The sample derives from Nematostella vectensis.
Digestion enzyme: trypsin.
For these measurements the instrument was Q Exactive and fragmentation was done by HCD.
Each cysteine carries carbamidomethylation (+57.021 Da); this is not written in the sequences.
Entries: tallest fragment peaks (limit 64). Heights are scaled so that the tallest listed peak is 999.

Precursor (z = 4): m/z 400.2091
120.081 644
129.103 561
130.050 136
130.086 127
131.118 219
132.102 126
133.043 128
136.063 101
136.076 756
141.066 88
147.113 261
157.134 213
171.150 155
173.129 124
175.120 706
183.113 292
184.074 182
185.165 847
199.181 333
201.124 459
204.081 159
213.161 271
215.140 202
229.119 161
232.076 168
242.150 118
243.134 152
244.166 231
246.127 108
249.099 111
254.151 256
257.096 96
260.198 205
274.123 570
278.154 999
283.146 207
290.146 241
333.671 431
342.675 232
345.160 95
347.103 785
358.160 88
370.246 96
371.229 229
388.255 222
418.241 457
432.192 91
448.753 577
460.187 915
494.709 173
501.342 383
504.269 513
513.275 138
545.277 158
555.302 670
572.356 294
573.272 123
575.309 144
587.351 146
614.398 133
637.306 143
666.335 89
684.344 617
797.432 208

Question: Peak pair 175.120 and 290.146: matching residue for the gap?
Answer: Between the peaks lies a gap of 115.026, matching aspartate (D), for which the residue mass is 115.027.

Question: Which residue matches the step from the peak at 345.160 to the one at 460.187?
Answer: The two peaks differ by 115.027; this matches aspartate (D), residue mass 115.027.

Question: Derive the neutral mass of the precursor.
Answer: Computed: 1596.807 Da. Method: (m/z − 1.00728) × 4.

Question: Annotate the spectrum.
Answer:
y1: 175.12
y2: 290.15
y3: 418.24
y4: 555.30
y4 2+: 278.15
y5: 684.34
y5 2+: 342.68
y6: 797.43
y7 2+: 448.75
y8 2+: 513.28
b2: 274.12
b3: 345.16
b4: 460.19
b5: 573.27
y5-H2O: 666.34
y5-H2O 2+: 333.67
y8-H2O 2+: 504.27
a2: 246.13
a4: 432.19
a5: 545.28
VL-CO internal: 185.17
DL-CO internal: 201.12
CA-CO internal: 204.08
VL internal: 213.16
LE-CO internal: 215.14
DL internal: 229.12
CA internal: 232.08
LE internal: 243.13
CAD internal: 347.10
DLE internal: 358.16
Imm-C(cam): 133.04

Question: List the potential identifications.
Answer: ICADLEVLEHKDR (prob. 0.99)

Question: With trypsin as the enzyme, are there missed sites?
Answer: Cleavage did not occur after K11; the total is 1.

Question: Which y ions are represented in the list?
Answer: y1, y2, y3, y4, y5, y6, y7 and y8.

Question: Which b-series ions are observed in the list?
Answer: b2, b3, b4 and b5.